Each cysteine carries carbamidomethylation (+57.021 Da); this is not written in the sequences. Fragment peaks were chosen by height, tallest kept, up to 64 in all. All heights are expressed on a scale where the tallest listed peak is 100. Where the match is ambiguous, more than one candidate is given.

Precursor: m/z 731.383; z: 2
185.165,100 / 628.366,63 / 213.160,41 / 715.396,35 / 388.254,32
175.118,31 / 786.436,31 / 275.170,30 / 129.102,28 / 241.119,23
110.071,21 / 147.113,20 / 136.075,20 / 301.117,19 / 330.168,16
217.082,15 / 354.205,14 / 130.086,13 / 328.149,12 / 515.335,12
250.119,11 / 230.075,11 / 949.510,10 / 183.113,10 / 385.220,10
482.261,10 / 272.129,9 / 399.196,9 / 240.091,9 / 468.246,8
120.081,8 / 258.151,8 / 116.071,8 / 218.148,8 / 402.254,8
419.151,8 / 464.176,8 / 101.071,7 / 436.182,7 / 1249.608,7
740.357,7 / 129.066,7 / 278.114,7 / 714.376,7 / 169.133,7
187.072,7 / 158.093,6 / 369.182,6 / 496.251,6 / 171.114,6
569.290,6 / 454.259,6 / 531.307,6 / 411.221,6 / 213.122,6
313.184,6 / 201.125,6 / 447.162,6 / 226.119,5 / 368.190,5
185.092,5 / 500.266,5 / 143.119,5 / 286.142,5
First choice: LVADNYASPE[+14.0157]LGAK
Confidence: strong, 90%
Chemical formula: C65H104N16O22 | Calculated monoisotopic mass: 1460.7511 Da | Bond coverage: 10 of 13 | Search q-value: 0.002 | Observed mass: 1460.751 Da | Order taken from the database: L1-V2, A3-N5
Peak annotations:
185.165,100 (a_2) / 628.366,63 (y_6) / 213.160,41 (b_2) / 715.396,35 (y_7) / 388.254,32 (y_4)
175.118,31 (unknown) / 786.436,31 (y_8) / 275.170,30 (y_3) / 129.102,28 (y_1-H2O) / 241.119,23 (int. PE[+14.0157])
110.071,21 (unknown) / 147.113,20 (y_1) / 136.075,20 (imm Y) / 301.117,19 (unknown) / 330.168,16 (unknown)
217.082,15 (unknown) / 354.205,14 (unknown) / 130.086,13 (y_1-NH3) / 328.149,12 (int. SPE[+14.0157]) / 515.335,12 (unknown)
250.119,11 (int. NY-CO) / 230.075,11 (int. DN) / 949.510,10 (y_9) / 183.113,10 (unknown) / 385.220,10 (unknown)
482.261,10 (int. PE[+14.0157]LGA) / 272.129,9 (unknown) / 399.196,9 (unknown) / 240.091,9 (unknown) / 468.246,8 (unknown)
120.081,8 (unknown) / 258.151,8 (unknown) / 116.071,8 (unknown) / 218.148,8 (y_2) / 402.254,8 (unknown)
419.151,8 (unknown) / 464.176,8 (int. ADNY) / 101.071,7 (int. GA-CO) / 436.182,7 (int. NYAS) / 1249.608,7 (y_12)
740.357,7 (unknown) / 129.066,7 (int. GA) / 278.114,7 (int. NY) / 714.376,7 (unknown) / 169.133,7 (unknown)
187.072,7 (int. AD) / 158.093,6 (unknown) / 369.182,6 (unknown) / 496.251,6 (unknown) / 171.114,6 (int. VA)
569.290,6 (unknown) / 454.259,6 (unknown) / 531.307,6 (y_5) / 411.221,6 (int. PE[+14.0157]LG) / 213.122,6 (int. PE[+14.0157]-CO)
313.184,6 (unknown) / 201.125,6 (y_2-NH3) / 447.162,6 (unknown) / 226.119,5 (unknown) / 368.190,5 (unknown)
185.092,5 (int. SP) / 500.266,5 (unknown) / 143.119,5 (int. VA-CO) / 286.142,5 (int. VAD)

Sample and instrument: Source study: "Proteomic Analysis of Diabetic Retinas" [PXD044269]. Sampled organism(s): Mus musculus. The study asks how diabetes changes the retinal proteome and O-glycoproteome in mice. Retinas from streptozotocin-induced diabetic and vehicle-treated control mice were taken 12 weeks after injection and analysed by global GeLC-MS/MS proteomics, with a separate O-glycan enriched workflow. Conditions of this sample: strain: C57BL/6J; material: retina; extract: global proteome (no glycan enrichment). Proteolytic enzyme: trypsin. Mass spectrometer: LTQ Orbitrap Velos. Fragmentation method: HCD.